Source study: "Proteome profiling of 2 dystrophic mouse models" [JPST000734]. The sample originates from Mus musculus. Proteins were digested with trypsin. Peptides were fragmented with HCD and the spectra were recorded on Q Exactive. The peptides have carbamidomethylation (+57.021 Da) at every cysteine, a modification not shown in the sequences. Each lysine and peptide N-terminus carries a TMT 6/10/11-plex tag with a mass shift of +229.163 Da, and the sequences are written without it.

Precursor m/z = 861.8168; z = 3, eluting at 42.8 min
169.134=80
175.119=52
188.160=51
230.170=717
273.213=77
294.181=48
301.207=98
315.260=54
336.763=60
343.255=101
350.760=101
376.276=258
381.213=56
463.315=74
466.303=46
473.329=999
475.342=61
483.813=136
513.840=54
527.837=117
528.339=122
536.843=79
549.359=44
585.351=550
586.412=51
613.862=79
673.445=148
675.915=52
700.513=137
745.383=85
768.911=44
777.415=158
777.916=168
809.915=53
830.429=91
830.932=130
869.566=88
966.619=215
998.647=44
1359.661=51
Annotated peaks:
tag ion 230.170
internal-PPV 294.181
a1 315.260
b1 343.255
b2^2+ 350.760
y1 376.276
internal-PPVS 381.213
b4^2+ 463.315
y2 473.329
y7^2+ 483.813
b5^2+ 527.837
b5^2+ 13C 528.339
b6^2+ 585.351
y3 586.412
b7^2+ 613.862
y4 673.445
b2 700.513
y6 869.566
y7 966.619
Plausible peptides:
- LKPQEN(+0.98)GM(+15.99)EDPPVSLPK (prob. 98%)
Chemical formula: C106[13C]12H194N23[15N]3O35S; Theoretical neutral mass: 2582.4234 Da; Share of listed intensity explained: 72%; Taxon: Mus musculus; Neutral mass: 2582.429 Da